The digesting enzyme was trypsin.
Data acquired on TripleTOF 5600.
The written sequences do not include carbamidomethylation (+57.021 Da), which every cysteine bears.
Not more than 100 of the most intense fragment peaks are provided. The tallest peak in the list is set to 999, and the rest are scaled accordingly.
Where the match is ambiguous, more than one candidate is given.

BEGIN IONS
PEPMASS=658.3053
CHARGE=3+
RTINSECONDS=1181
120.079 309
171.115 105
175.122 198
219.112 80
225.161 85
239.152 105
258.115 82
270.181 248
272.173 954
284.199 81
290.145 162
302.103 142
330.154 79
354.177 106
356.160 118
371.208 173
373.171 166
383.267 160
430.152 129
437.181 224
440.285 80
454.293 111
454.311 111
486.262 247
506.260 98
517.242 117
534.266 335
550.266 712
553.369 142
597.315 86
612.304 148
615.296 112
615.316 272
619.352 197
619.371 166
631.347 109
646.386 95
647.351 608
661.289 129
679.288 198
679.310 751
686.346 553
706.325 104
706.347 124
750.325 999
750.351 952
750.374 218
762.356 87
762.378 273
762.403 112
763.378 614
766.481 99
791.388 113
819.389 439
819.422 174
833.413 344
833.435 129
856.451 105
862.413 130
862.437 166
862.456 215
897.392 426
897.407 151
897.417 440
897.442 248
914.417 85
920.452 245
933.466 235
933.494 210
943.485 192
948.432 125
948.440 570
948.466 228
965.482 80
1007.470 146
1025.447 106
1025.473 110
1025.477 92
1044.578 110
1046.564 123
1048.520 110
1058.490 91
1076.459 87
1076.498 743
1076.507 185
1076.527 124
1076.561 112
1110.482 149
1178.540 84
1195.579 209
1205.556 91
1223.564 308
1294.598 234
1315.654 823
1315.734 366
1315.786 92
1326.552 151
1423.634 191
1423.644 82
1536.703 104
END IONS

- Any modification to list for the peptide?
  Reportable modification: yes; deamidation on N6 and oxidation on M14.

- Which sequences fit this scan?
  1. VRDYIN(deam)GEQFAELM(ox)DR (99%)

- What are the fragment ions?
  m/z 750.351: y6
m/z 679.310: y5
m/z 1076.498: b9
m/z 550.266: y4
m/z 647.351: b5
m/z 948.440: b8
m/z 686.346: y6-CH4SO
m/z 897.417: y7
m/z 819.389: b7
m/z 833.413: y7-CH4SO
m/z 534.266: b4
m/z 120.079: b2-NH3++
m/z 1223.564: b10
m/z 762.378: b6
m/z 615.316: y5-CH4SO
m/z 486.262: y4-CH4SO
m/z 920.452: a8
m/z 1294.598: b11
m/z 437.181: y3
m/z 1195.579: a10
m/z 175.122: y1
m/z 619.352: a5
m/z 371.208: b3
m/z 373.171: b6-NH3++
m/z 290.145: y2
m/z 1326.552: y11
m/z 1007.470: y8-H2O
m/z 302.103: internal-N(deam)GE
m/z 430.152: internal-N(deam)GEQ
m/z 661.289: y5-H2O
m/z 517.242: b4-NH3
m/z 1025.473: y8
m/z 354.177: b3-NH3
m/z 239.152: b2-NH3
m/z 1536.703: b13
m/z 1058.490: b9-H2O
m/z 1205.556: b10-H2O
m/z 1423.644: b12
m/z 219.112: internal-FA

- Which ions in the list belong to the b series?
  b3, b4, b5, b6, b7, b8, b9, b10, b11, b12 and b13.

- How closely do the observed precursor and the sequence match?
  Calculated m/z: 658.3072; error: -2.8 ppm.

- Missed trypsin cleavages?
  The chain stayed uncut after R2, which makes 1.

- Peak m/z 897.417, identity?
  m/z 897.417 is y7: the last 7 residues (FAELMDR), charge 1+.